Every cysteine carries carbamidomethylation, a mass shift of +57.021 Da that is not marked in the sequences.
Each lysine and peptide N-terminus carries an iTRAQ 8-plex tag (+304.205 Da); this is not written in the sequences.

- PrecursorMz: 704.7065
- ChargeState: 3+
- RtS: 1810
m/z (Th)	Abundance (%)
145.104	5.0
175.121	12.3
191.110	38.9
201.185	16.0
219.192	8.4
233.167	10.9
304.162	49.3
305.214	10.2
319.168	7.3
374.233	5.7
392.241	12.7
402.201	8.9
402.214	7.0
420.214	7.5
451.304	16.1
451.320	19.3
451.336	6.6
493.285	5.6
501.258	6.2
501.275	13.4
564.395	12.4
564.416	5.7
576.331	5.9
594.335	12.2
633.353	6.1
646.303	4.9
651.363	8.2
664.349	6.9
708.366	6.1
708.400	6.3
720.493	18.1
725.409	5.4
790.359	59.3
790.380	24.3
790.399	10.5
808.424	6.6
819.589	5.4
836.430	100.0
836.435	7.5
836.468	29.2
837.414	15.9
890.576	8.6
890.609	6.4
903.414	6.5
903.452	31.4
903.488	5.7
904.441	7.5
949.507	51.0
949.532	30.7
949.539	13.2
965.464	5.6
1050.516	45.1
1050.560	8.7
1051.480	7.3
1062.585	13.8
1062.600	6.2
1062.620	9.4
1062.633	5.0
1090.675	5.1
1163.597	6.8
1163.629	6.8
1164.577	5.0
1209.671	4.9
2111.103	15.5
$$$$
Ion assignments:
175.12: y1+
304.16: y2+
392.24: b1+
493.29: b2+
576.33: b3-H2O+
594.34: b3+
633.35: b4-H2O+
646.30: y5+
651.36: b4+
708.37: b5+
790.36: y7+
836.44: b6+
903.45: y8+
949.53: b7+
1050.52: y9+
1062.60: b8+
1163.60: y10+
1209.67: b9+
Potential peptides:
  STTGGQILFLSGQVDER 0.99
PTMs: only the fixed ones; Chemical formula: C84[13C]7H150N25[15N]O31; Mass error: -8.9 ppm; Matched intensity: 34%; Cleavages seen: 13 of 16; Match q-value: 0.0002; Neutral mass: 2111.098 Da; Residues whose order the peaks leave open: S11-G12, Q13-D15

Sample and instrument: The sample is from Arachis hypogaea. Conditions of this sample: run type: fraction series; material: shell; extract: high-pH reversed-phase peptide fraction; itraq channels: mixed treatment conditions. The digest was prepared with trypsin. Instrument | TripleTOF 5600.